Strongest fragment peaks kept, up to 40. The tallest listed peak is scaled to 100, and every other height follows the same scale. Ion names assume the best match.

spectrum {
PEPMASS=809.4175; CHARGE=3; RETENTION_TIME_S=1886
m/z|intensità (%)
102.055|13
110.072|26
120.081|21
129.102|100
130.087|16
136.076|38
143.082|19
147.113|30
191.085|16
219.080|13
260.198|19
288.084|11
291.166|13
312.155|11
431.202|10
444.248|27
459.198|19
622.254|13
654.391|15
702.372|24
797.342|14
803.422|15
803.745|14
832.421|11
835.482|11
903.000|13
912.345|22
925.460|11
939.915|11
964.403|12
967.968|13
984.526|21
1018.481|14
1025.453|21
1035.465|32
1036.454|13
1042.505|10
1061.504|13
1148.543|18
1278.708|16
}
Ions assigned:
| m/z | ion |
|---|---|
| 102.055 | Imm-E |
| 110.072 | Imm-H |
| 120.081 | Imm-F |
| 129.102 | y(1)-H2O |
| 130.087 | y(1)-NH3 |
| 136.076 | Imm-Y |
| 147.113 | y(1) |
| 260.198 | y(2) |
| 431.202 | a(4) |
| 459.198 | b(4) |
| 622.254 | b(5) |
| 702.372 | y(18)^3+ |
| 803.422 | precursor-H2O^3+ |
| 803.745 | precursor-NH3^3+ |
| 835.482 | y(7) |
| 903.000 | y(16)^2+ |
| 964.403 | b(8) |
| 984.526 | y(17)^2+ |
| 1035.465 | b(9) |
| 1148.543 | b(10) |
| 1278.708 | y(11) |
Proposed peptide: ASYHYVNEAISNNKELFSVLK [90%]
Modified residues: none | Molecular formula: C110H168N28O34 | Mass error: +1.2 ppm | From protein: Indolepyruvate oxidoreductase subunit IorA (iorA1, Q6M0F5) | Residues: 241-261 | Neutral mass: 2425.231 Da | Stretches of unproven order: A1-Y3, V6-E8, S11-K14, E15-V19

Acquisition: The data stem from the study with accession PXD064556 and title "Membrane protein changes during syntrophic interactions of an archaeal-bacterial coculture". Species listed for the study: Nitratidesulfovibrio vulgaris str. Hildenborough and Methanococcus maripaludis S2. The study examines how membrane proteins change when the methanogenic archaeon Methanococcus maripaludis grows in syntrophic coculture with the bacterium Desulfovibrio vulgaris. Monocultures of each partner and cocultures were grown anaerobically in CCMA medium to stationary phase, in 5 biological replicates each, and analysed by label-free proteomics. Conditions of this sample: treatment: monoculture; material: whole cells; medium: CCMA medium, anaerobic, 37 °C; time: stationary phase. The peptides result from digestion with trypsin. Precursors were fragmented using HCD; instrument: Orbitrap Exploris 480.